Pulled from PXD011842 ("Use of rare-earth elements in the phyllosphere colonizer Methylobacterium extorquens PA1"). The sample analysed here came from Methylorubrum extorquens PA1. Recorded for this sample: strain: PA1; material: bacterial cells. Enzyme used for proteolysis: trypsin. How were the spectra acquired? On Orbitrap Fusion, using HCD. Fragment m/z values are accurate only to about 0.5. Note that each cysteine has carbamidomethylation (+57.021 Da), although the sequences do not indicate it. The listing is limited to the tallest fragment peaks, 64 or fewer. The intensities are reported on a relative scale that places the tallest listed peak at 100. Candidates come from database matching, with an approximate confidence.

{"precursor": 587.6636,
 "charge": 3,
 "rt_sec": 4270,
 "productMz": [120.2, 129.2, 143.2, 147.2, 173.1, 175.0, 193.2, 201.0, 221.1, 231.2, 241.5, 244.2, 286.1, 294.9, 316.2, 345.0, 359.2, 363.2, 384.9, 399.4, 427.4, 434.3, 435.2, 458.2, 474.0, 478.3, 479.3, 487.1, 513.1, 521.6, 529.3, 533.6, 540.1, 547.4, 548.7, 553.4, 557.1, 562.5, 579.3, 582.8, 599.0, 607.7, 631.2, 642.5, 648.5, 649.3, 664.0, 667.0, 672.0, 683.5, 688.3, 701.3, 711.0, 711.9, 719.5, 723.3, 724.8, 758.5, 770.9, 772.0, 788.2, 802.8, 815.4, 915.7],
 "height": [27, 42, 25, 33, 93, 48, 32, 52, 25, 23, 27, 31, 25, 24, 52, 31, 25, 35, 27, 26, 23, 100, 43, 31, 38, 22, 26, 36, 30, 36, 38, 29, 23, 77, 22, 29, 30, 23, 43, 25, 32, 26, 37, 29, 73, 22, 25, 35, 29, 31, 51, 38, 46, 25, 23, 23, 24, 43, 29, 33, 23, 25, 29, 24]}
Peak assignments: 173.1: a2+; 175.0: y1+; 201.0: b2+; 316.2: b3+; 363.2: y3+; 434.3: y4+; 547.4: y5+; 648.5: y6+; 649.3: y6+ isotope; 667.0: y13++; 719.5: y7+; 723.3: y14++
Proposed peptide: SLDLGKVDLTATLASTR
Est. probability: 0.99
Mods: none
Theoretical neutral mass: 1759.9680 Da
Error: +0.6 ppm
Cleavages seen: 9 of 16
Precursor neutral mass: 1759.969 Da
Stretches of unproven order: S1-L2, G5-T10, S15-T16